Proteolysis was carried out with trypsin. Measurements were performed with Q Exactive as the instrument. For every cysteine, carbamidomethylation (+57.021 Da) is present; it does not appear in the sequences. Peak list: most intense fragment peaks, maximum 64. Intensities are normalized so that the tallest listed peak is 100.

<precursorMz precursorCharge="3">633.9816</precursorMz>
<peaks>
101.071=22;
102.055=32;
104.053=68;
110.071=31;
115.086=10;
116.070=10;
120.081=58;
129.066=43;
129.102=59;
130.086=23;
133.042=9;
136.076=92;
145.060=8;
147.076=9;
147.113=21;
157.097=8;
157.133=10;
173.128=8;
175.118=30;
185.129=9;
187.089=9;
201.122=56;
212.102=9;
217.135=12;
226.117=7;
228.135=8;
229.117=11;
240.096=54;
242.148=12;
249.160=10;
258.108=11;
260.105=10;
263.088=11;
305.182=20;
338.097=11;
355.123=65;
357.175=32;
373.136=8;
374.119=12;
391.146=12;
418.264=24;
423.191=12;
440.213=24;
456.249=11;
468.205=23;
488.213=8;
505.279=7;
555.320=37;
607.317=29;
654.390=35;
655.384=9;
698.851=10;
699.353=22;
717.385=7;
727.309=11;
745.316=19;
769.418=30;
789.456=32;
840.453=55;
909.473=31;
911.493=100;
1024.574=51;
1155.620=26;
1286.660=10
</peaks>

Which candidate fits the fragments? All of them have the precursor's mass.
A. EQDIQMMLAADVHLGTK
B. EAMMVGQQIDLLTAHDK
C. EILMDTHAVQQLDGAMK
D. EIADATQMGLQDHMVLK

The peptide is EQDIQMMLAADVHLGTK (A). Matched b and y ions by option: 15 for A, 1 for B, 1 for C and 1 for D.

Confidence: firm
Ions assigned: 147.11 [y1] | 305.18 [y3] | 418.26 [y4] | 555.32 [y5] | 654.39 [y6] | 769.42 [y7] | 840.45 [y8] | 911.49 [y9] | 456.25 [y9^2+] | 1024.57 [y10] | 1155.62 [y11] | 1286.66 [y12] | 258.11 [b2] | 373.14 [b3] | 745.32 [b6] | 129.10 [y1-H2O] | 130.09 [y1-NH3] | 116.07 [y2-NH3^2+] | 201.12 [y4-NH3^2+] | 698.85 [y13-H2O^2+] | 699.35 [y13-NH3^2+] | 240.10 [b2-H2O] | 355.12 [b3-H2O] | 468.21 [b4-H2O] | 727.31 [b6-H2O] | 102.06 [a1] | 157.13 [internal LA-CO] | 185.13 [internal LA] | 229.12 [internal DI] | 242.15 [internal IQ] | 260.11 [internal QM] | 263.09 [internal MM] | 357.18 [internal QDI] | 391.15 [internal QMM] | 488.21 [internal DIQM] | 101.07 [imm Q] | 104.05 [imm M] | 110.07 [imm H]